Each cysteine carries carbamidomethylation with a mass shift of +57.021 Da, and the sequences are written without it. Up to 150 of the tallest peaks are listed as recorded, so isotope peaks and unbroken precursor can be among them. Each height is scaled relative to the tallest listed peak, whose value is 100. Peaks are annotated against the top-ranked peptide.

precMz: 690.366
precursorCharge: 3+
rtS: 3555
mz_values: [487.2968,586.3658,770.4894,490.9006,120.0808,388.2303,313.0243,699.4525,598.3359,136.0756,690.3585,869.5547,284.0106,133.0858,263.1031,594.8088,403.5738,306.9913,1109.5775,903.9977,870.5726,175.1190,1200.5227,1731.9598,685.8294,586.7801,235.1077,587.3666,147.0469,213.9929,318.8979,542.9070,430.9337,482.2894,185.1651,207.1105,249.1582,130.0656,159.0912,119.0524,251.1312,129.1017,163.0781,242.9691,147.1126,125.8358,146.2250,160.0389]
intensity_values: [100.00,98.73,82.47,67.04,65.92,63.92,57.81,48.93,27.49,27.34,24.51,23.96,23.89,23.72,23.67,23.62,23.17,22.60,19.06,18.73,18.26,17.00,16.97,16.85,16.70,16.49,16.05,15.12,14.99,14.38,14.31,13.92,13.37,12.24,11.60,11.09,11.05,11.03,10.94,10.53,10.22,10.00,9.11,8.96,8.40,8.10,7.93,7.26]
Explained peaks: Imm-F at 120.0808 | Imm-Y at 136.0756 | y1 at 175.1190 | a2 at 235.1077 | b2 at 263.1031 | y4 at 388.2303 | y5 at 487.2968 | y6 at 586.3658 | y6 isotope at 587.3666 | y7 at 699.4525 | y8 at 770.4894 | y9 at 869.5547
ID: FDSSYDRNTLVAIVVGVGR isolated at M+1
Confidence in the match: favoured
Alternative assignments: FDSSYDRN[Deamidated]TLVAIVVGVGR (outside chance)
The extra dalton could be deamidation or an isotope peak.
From protein: Peptidyl-prolyl cis-trans isomerase FKBP10 (FKBP10, Q96AY3) | Taxon: Homo sapiens

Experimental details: The sample comes from Homo sapiens. The sample was digested using trypsin. The spectra were recorded with HCD fragmentation.